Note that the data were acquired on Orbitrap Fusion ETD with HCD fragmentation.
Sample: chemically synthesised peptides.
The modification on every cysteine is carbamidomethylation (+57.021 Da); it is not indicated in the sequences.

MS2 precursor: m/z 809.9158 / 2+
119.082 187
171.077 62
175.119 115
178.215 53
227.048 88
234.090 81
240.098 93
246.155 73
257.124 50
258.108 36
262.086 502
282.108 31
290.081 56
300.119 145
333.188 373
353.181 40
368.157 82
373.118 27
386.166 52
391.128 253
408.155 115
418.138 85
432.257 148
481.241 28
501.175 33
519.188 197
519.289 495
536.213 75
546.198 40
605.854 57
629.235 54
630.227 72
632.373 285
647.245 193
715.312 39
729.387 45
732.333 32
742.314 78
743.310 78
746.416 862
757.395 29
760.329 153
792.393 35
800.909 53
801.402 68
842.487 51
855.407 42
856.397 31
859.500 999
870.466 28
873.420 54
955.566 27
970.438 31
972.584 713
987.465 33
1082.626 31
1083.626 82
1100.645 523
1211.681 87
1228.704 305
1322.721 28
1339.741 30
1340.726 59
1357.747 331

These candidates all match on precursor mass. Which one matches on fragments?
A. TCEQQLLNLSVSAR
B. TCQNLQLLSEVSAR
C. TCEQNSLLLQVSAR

A, sequence TCEQQLLNLSVSAR. Matches (b and y ions) = 19 for A, 6 for B and 10 for C.

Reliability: firm, 99%
Annotation: 175.119 y1, 234.090 a2, 240.098 int(EQ-H2O), 246.155 y2, 257.124 int(QQ), 258.108 int(EQ), 262.086 b2, 290.081 int(CE), 333.188 y3, 368.157 int(EQQ-H2O), 373.118 b3-H2O, 386.166 int(EQQ), 391.128 b3, 418.138 int(CEQ), 432.257 y4, 501.175 b4-H2O, 519.188 b4, 519.289 y5, 546.198 int(CEQQ), 605.854 y11-H2O^2+, 629.235 b5-H2O, 632.373 y6, 647.245 b5, 729.387 y7-NH3, 732.333 a6, 742.314 b6-H2O, 743.310 b6-NH3, 746.416 y7, 760.329 b6, 800.909 parent-H2O^2+, 801.402 parent-NH3^2+, 855.407 b7-H2O, 856.397 b7-H2O isotope, 859.500 y8, 873.420 b7, 955.566 y9-NH3, 970.438 b8-NH3, 972.584 y9, 987.465 b8, 1082.626 y10-H2O, 1083.626 y10-NH3, 1100.645 y10, 1211.681 y11-NH3, 1228.704 y11, 1339.741 y12-H2O, 1340.726 y12-NH3, 1357.747 y12